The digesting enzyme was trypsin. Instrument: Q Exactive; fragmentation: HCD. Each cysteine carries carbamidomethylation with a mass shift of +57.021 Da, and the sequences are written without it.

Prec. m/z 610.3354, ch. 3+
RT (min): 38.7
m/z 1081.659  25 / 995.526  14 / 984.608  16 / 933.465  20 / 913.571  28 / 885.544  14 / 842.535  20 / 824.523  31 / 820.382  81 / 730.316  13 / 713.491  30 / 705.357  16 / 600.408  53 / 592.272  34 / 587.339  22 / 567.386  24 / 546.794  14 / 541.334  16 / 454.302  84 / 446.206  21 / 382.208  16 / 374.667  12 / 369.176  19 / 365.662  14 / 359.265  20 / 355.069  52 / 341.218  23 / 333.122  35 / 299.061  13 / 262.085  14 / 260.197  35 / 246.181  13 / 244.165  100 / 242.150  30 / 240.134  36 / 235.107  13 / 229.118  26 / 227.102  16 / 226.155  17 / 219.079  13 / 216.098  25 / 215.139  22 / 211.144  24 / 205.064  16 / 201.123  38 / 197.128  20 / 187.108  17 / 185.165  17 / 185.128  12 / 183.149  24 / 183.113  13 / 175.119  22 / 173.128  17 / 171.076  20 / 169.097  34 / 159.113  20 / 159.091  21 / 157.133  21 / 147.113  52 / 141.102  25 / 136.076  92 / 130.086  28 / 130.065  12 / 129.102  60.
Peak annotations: none
Plausible peptides: no peptide assigned
Neutral mass: 1827.984 Da